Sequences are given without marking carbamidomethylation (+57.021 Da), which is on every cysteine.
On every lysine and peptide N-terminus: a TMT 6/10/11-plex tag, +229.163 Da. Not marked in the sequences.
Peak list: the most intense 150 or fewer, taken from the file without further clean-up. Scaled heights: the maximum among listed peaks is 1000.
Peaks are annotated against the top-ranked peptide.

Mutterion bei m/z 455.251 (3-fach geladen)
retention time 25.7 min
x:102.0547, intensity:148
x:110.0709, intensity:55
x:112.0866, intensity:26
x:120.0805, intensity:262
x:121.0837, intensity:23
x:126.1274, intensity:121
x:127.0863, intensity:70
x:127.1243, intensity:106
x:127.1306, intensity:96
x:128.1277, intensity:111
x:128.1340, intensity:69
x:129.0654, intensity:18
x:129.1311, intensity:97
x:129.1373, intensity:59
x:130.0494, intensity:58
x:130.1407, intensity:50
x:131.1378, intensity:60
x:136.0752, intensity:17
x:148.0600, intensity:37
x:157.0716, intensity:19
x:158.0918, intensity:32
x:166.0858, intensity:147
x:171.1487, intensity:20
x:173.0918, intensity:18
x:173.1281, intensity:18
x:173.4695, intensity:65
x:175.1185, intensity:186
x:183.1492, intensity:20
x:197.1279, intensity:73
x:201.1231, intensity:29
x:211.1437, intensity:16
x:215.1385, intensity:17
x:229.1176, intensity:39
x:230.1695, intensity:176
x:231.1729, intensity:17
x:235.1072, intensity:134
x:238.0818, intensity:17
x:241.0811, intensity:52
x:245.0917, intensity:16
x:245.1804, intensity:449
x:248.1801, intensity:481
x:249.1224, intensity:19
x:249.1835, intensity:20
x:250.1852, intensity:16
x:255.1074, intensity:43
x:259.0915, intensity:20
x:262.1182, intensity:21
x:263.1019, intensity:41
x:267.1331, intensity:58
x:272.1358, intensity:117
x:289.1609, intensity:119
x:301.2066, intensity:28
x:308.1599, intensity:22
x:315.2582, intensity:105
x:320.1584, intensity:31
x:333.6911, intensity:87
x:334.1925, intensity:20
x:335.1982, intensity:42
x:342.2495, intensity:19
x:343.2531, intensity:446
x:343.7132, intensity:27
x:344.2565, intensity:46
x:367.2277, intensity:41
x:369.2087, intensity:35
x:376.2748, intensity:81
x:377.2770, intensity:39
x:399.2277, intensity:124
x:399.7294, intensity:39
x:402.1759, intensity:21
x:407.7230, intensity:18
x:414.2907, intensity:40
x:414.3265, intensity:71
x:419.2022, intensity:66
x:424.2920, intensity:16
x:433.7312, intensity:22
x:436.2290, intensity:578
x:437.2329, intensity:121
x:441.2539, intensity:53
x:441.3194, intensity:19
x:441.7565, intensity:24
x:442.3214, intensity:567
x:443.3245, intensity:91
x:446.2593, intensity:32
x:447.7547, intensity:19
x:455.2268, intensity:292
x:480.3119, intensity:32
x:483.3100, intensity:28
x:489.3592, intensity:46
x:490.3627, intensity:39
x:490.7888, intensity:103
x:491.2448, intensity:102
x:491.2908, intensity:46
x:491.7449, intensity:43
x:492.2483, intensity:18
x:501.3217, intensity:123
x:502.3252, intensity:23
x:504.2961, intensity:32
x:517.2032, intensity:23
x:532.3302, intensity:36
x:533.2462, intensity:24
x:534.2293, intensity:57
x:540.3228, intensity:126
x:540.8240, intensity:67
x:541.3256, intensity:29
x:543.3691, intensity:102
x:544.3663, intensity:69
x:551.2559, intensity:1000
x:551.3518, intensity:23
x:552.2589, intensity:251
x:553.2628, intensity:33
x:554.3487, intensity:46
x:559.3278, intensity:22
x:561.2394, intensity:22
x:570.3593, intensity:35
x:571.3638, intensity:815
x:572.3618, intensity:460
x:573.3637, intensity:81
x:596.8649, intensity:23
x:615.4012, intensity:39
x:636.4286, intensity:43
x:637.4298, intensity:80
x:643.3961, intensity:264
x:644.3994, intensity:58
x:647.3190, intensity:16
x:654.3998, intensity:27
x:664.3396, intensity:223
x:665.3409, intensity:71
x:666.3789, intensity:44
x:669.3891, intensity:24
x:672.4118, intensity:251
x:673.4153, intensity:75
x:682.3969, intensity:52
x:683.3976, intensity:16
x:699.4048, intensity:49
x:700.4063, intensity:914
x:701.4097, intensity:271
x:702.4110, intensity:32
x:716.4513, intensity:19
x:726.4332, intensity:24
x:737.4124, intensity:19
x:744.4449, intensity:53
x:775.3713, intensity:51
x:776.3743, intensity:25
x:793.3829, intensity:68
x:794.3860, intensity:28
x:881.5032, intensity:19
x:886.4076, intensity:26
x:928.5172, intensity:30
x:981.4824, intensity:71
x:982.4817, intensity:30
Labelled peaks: 175.1185 is y1 +R, 289.1609 is y2 +N, 436.2290 is y3 +F, 551.2559 is y4 +D, 664.3396 is y5 +I, 793.3829 is y6 +E, 343.2531 is b1 +L, 442.3214 is b2 +V, 571.3638 is b3 +E, 700.4063 is b4 +E, 928.5172 is b6 +ID, 158.0918 is y1-NH3, 272.1358 is y2-NH3, 419.2022 is y3-NH3, 533.2462 is y4-H2O, 534.2293 is y4-NH3, 647.3190 is y5-NH3, 775.3713 is y6-H2O, 682.3969 is b4-H2O, 315.2582 is a1, 414.3265 is a2, 543.3691 is a3, 672.4118 is a4, 201.1231 is internal VE-CO, 229.1176 is internal VE, 235.1072 is internal DF-CO, 241.0811 is internal EE-H2O, 259.0915 is internal EE, 262.1182 is internal FN, 263.1019 is internal DF, 102.0547 is immonium E, 112.0866 is immonium R-NH3, 120.0805 is immonium F, 230.1695 is cleaved tag, 126.1274 is reporter, 127.1243 is reporter, 127.1306 is reporter, 128.1277 is reporter, 128.1340 is reporter, 129.1311 is reporter, 129.1373 is reporter, 130.1407 is reporter, 131.1378 is reporter, 121.0837 is immonium F isotope, 231.1729 is cleaved tag isotope, 344.2565 is b1 isotope, 437.2329 is y3 isotope, 443.3245 is b2 isotope, 552.2589 is y4 isotope, 553.2628 is y4 2nd isotope, 572.3618 is b3 isotope, 573.3637 is b3 2nd isotope, 665.3409 is y5 isotope, 673.4153 is a4 isotope, 683.3976 is b4-H2O isotope, 701.4097 is b4 isotope, 702.4110 is b4 2nd isotope, 776.3743 is y6-H2O isotope, 794.3860 is y6 isotope
Peptide call: LVEEIDFNR (0.99)
PTMs: only the fixed ones
Formula: C58[13C]4H99N14[15N]O19
Intensity explained: 65%
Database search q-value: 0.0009
Protein match: Eukaryotic translation initiation factor 3 subunit D (CTHT_0003590, G0RZN4)
Protein positions: 188-196
Measured neutral mass: 1362.731 Da

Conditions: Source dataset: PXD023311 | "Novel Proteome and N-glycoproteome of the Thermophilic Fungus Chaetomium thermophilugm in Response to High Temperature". The sample was obtained from Thermochaetoides thermophila. Recorded for this sample: strain: CGMCC 3.17990; material: mycelium; medium: CCM medium; time: 3 days growth; temperature: 30, 50 and 55 °C mixed in one TMT set; fraction: 9. Proteins were digested with trypsin. Acquisition: HCD on Q Exactive Plus.